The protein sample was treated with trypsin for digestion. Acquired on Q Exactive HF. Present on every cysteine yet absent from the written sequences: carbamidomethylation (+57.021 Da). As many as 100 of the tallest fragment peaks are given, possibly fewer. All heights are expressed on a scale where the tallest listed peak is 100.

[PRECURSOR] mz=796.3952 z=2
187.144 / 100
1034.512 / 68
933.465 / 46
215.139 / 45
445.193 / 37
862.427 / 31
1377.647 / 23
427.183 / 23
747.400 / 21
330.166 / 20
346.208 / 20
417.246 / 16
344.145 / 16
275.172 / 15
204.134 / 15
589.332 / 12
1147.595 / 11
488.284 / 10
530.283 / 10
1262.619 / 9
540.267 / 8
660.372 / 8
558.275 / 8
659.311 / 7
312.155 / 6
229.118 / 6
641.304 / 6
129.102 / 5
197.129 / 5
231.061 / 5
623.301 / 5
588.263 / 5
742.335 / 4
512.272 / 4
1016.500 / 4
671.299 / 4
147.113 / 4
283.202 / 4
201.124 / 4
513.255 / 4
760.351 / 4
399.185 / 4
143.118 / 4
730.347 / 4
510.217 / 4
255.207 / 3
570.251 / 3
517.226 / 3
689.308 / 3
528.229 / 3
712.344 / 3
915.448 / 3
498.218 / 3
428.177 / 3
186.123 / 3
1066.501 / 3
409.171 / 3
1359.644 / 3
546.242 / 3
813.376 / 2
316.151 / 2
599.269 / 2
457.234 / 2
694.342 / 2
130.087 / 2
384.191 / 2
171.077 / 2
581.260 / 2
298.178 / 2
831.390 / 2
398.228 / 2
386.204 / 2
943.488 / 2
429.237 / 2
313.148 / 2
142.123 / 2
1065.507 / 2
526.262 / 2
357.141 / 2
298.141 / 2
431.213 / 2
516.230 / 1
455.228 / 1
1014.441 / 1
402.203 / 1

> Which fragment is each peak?
147.113	y1 +K
204.134	y2 +G
275.172	y3 +A
346.208	y4 +A
417.246	y5 +A
488.284	y6 +A
589.332	y7 +T
660.372	y8 +A
747.400	y9 +S
862.427	y10 +D
933.465	y11 +A
1034.512	y12 +T
1147.595	y13 +L
1262.619	y14 +D
1377.647	y15 +D
215.139	b2 +TL
330.166	b3 +D
445.193	b4 +D
558.275	b5 +L
129.102	y1-H2O
130.087	y1-NH3
186.123	y2-H2O
915.448	y11-H2O
1016.500	y12-H2O
623.301	y14-NH3++
1359.644	y15-H2O
197.129	b2-H2O
312.155	b3-H2O
427.183	b4-H2O
540.267	b5-H2O
187.144	a2
530.283	a5
201.124	LD-CO internal
229.118	LD internal
231.061	DD internal
344.145	LDD internal

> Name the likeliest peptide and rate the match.
TLDDLTADSATAAAAGK
Confidence: secure
Runners-up: n/a

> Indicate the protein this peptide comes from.
Extracellular solute-binding protein (PWF71_02390, A0AAJ5VC53, Microbacterium maritypicum), residues 177 to 193; number of other genes with the same peptide: 2.

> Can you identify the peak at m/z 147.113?
The signal at m/z 147.113 corresponds to y1, namely the last residue (K), charge 1+.

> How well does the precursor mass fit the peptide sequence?
With a calculated m/z of 796.3941, the error comes to +1.4 ppm.

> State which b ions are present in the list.
b2, b3, b4 and b5.